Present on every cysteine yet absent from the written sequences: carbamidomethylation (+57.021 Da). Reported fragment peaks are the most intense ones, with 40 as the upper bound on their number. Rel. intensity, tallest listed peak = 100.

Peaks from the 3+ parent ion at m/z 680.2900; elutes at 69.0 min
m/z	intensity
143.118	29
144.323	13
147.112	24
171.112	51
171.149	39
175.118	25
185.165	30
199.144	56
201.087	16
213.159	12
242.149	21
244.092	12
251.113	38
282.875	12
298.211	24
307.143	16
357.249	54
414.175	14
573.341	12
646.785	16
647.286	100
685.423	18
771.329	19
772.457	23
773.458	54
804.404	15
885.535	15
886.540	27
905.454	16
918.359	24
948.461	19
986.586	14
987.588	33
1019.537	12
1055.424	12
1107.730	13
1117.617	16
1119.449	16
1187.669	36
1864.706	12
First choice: (+42.01)-AHYEEVNVHGYDEFCK (90%)
Calculated mass: 2037.8527 Da
Error: -2.2 ppm
Explained intensity: 14%
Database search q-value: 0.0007
Species: Sparus aurata
Neutral mass: 2037.848 Da
Peaks accounted for: 147.112 y1, 251.113 b2, 307.143 y2, 414.175 b3, 771.329 b6, 918.359 y7, 1055.424 y8
Likely also present: VAAETLSLSQPLK (2+), giving 171.112 b2, 242.149 b3, 357.249 y3, 685.423 y6, 772.457 y7, 885.535 y8, 986.586 y9

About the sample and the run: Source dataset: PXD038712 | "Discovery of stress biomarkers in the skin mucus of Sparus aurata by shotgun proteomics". The material is from Sparus aurata. Sample conditions: material: skin mucus; treatment: hypoxia. The proteins had been digested by trypsin. Tandem mass spectra were obtained on Q Exactive.